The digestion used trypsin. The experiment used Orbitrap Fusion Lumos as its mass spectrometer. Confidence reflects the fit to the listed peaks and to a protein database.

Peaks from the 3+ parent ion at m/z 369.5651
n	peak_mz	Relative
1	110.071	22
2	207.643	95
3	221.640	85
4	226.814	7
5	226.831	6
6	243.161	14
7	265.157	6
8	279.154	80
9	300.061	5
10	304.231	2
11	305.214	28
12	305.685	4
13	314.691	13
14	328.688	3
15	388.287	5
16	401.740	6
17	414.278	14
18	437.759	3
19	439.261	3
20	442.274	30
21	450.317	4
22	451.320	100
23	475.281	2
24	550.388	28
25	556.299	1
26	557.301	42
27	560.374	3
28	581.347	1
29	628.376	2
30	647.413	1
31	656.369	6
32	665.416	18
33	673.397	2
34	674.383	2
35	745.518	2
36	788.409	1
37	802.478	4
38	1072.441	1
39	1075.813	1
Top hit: LLQSDVK[TMTpro] (more likely than not, 65%) / another sequence or form (less likely, 35%)
Observed mass: 1105.673 Da
Interpreted peaks: y1 451.320, b5 557.301, b4 442.274, y2 550.388, intact tag 305.214, y3 665.416, b6 656.369, y3-18 647.413